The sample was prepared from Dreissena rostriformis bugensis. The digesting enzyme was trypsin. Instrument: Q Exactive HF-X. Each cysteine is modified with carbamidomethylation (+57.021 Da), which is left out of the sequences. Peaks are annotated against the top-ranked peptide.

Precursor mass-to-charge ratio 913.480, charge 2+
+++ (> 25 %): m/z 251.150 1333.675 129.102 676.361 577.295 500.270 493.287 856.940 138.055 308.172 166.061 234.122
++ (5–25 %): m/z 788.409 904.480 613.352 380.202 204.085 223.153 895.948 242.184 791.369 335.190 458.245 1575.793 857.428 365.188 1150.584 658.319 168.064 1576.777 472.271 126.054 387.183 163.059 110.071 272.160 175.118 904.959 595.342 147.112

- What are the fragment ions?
  y(1)+ +K at 147.11 | y(3)+ +TS at 335.19 | y(7)+ at 577.30 | y(8)+ +V at 676.36 | y(10)+ +LD at 904.48 | y(14)+ at 1333.68 | y(17)+ +GGK at 1575.79 | y(17)++ at 788.41 | y(18)++ +H at 856.94 | b(2)+ +LH at 251.15 | b(3)+ +G at 308.17 | b(4)+ +G at 365.19 | b(5)+ +K at 493.29 | b(11)+ at 1150.58 | y(1)-H2O+ at 129.10 | a(2)+ at 223.15 | prec-NH3++ at 904.96 | int. HGGK at 380.20 | int. PANFLD at 658.32 | imm(H) at 110.07

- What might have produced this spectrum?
  LHGGKPANFLDVGGGATSK
How sure: almost certain, 99%
Alternative assignments: none in contention

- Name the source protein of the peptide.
  Succinate--CoA ligase [ADP-forming] subunit beta, mitochondrial (DPMN_137874, A0A9D4G698, Dreissena polymorpha), residues 323 to 341.

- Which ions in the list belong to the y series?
  y1, y3, y7, y8, y10, y14, y17 and y18.